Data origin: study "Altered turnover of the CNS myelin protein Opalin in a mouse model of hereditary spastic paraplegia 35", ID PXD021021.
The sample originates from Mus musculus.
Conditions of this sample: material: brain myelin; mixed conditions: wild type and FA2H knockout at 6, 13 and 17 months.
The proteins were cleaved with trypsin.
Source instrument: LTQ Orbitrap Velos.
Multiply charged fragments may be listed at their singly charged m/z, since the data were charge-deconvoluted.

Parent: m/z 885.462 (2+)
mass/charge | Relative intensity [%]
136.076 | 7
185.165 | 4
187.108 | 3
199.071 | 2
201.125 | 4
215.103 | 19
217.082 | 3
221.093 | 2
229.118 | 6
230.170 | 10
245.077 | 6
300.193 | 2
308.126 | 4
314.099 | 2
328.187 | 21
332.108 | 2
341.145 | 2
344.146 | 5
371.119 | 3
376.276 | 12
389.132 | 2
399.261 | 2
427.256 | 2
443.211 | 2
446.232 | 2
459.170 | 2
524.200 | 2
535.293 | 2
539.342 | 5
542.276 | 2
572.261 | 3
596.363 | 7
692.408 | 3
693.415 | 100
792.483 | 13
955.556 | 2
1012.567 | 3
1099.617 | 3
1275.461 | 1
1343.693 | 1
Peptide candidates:
1. VDLVDESGYVPGYK[+229.1629] - confident, 99%
Modified residues: a TMT 6/10/11-plex tag on K14; Molecular formula: C78[13C]4H125N16[15N]O26; Monoisotopic mass: 1768.9086 Da; Backbone bonds with an ion: 10 of 13; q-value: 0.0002; From protein: Tubulin polymerization-promoting protein (Tppp, Q7TQD2); Position in protein: 192-205
Annotated peaks: 376.276 [y1], 539.342 [y2], 596.363 [y3], 693.415 [y4], 792.483 [y5], 955.556 [y6], 1012.567 [y7], 215.103 [b2], 328.187 [b3], 427.256 [b4], 187.108 [a2], 300.193 [a3], 399.261 [a4], 199.071 [internal ES-H2O], 201.125 [internal DL-CO], 217.082 [internal ES], 221.093 [internal GY], 229.118 [internal DL], 245.077 [internal DE], 308.126 [internal SGY], 314.099 [internal DES-H2O], 332.108 [internal DES], 344.146 [internal VDE], 389.132 [internal DESG], 136.076 [Y immonium], 230.170 [intact tag]